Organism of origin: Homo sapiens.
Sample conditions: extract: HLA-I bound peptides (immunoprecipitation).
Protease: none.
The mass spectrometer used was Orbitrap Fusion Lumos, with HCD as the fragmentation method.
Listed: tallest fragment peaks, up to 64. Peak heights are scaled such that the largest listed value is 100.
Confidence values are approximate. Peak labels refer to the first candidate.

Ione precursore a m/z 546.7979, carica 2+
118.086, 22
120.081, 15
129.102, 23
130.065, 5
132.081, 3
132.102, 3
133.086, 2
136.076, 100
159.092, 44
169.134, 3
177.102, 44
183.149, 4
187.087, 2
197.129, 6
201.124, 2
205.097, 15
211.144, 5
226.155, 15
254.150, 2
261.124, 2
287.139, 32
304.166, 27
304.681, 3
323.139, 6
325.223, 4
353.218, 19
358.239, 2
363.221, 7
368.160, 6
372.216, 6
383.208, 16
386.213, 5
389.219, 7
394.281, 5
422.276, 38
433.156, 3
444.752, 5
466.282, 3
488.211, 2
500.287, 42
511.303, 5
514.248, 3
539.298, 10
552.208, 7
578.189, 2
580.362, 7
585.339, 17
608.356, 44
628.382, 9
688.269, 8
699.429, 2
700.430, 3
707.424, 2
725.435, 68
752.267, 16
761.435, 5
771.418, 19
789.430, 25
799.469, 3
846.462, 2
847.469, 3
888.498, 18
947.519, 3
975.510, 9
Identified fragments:
118.086: y(1)
304.166: y(2)
500.287: y(4)
628.382: y(5)
725.435: y(6)
363.221: y(6)++
888.498: y(7)
444.752: y(7)++
205.097: b(2)
368.160: b(3)
789.430: b(7)
975.510: b(8)
187.087: b(2)-H2O
771.418: b(7)-H2O
386.213: b(7)-H2O++
177.102: a(2)
761.435: a(7)
947.519: a(8)
169.134: int. PV-CO
197.129: int. PV
226.155: int. PK
261.124: int. YP
325.223: int. KPV
383.208: int. PVW
389.219: int. YPK
422.276: int. PKPV
511.303: int. KPVW
608.356: int. PKPVW
120.081: imm. F
136.076: imm. Y
159.092: imm. W
Plausible peptides:
1) GFYPKPVWV	99%
PTMs: none
Monoisotopic mass: 1091.5804 Da
Precursor mass error: +0.8 ppm
Intensity explained: 74%
Backbone bonds with an ion: 6 of 8
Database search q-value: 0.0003